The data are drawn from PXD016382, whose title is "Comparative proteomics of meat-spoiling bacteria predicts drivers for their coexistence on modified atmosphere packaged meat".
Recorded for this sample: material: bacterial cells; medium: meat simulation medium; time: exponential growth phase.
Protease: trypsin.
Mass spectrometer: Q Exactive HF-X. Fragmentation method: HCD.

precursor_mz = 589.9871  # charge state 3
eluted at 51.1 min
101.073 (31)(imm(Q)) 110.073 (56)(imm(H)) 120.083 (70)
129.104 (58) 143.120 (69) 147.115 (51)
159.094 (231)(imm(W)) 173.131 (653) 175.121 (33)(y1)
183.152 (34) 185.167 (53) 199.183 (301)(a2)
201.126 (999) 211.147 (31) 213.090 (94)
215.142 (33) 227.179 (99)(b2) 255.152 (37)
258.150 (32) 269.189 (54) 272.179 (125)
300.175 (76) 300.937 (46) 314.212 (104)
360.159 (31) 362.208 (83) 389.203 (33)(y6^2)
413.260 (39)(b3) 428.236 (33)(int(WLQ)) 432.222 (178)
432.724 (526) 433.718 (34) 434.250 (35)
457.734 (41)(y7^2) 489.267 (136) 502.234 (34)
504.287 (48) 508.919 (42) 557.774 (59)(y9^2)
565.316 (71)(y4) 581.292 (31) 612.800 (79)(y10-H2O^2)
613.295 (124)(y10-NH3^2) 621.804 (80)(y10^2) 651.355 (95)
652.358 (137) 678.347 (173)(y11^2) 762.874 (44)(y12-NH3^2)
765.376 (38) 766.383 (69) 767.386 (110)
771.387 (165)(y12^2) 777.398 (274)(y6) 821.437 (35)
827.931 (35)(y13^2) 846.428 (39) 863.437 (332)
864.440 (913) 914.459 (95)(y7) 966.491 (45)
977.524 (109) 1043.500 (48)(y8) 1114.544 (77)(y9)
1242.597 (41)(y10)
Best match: LLWLQAEHPDIYNR (weak, 50%); ILWLQAEHPDIYNR (weak, 50%)
Another precursor seems to contribute: SLLPDFAASQK (2+, m/z 588.82): y1 (147.12) | b2 (201.13) | b3 (314.21) | y3 (362.21) | y5 (504.29) | y6 (651.36) | y7 (766.38) | y8 (863.44)